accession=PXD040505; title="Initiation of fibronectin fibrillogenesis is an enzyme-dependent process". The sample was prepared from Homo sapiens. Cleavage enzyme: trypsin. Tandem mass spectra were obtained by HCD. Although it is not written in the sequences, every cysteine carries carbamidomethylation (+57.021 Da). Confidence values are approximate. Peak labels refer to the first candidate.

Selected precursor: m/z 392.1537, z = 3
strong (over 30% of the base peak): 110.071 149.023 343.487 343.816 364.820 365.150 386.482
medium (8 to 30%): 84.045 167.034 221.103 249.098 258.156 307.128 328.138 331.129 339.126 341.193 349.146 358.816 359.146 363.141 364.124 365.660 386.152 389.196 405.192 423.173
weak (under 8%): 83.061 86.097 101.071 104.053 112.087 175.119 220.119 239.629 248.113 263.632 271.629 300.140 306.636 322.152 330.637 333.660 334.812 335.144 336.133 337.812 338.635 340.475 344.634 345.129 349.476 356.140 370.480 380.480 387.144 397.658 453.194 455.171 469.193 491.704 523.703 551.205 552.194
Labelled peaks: precursor-NH3+++ at 386.48, immonium H at 110.07, b2-NH3 at 249.10, y7-CH4SO++ at 423.17, precursor-H2O+++ at 386.15, y3-CH4SO at 405.19, y6-CH4SO++ at 365.66, b3-H2O at 363.14, b3-NH3 at 364.12, immonium Q-NH3 at 84.05, y2-CH4SO at 258.16, y7++ at 455.17, b6-NH3++ at 345.13, a1 at 101.07, b2-H2O at 248.11, y6++ at 397.66, y1 at 175.12, immonium M at 104.05, b5-NH3 at 552.19, y8-CH4SO++ at 491.70, b5-H2O at 551.21, y3 at 469.19, y2 at 322.15, immonium R-NH3 at 112.09, b6-H2O++ at 344.63, y8++ at 523.70
Candidate: QHDMGHM[Oxidation]M[Oxidation]R [0.60]; else QHDM[Oxidation]GHMM[Oxidation]R [0.30]; else QHDM[Oxidation]GHM[Oxidation]MR [0.05]
Protein match: Fibronectin (FN1, P02751) | Residues: 487-495 | Precursor neutral mass: 1173.439 Da